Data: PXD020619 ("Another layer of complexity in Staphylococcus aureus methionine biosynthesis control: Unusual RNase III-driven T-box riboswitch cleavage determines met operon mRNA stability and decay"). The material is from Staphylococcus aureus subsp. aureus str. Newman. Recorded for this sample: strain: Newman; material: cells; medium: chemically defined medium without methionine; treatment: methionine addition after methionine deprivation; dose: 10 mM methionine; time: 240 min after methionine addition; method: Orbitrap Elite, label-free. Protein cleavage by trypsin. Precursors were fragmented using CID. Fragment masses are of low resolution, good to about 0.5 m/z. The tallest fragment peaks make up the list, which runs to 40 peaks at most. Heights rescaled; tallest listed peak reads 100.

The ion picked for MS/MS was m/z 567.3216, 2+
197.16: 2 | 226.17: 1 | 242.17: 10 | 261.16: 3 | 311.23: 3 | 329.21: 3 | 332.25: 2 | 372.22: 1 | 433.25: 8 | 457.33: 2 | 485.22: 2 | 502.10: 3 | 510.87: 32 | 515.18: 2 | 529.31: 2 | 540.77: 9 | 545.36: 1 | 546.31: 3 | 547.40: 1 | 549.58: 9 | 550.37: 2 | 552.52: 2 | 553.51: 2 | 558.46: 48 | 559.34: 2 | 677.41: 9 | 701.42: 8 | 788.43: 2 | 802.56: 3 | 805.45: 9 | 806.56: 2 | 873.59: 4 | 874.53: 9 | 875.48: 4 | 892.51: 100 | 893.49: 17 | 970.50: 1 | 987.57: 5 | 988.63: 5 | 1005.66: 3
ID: IKSQLMTANK (prob. 0.99)
PTMs: none
Chemical formula: C48H88N14O15S
Calculated monoisotopic mass: 1132.6274 Da
Precursor mass error: +1.1 ppm
Matched intensity: 83%
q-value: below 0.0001
Taxon: Staphylococcus aureus
Order not fixed by the main ion series: L5-M6
Identified fragments: b2 at 242.17 | y2 at 261.16 | b3-H2O at 311.23 | b3 at 329.21 | y3 at 332.25 | y4 at 433.25 | b4 at 457.33 | y9^2 at 510.87 | y5-H2O at 546.31 | precursor-H2O^2 at 558.46 | y6 at 677.41 | b6 at 701.42 | b7 at 802.56 | y7 at 805.45 | y7 isotope at 806.56 | b8 at 873.59 | y8-H2O at 874.53 | y8 at 892.51 | y8 isotope at 893.49 | b9-NH3 at 970.50 | b9 at 987.57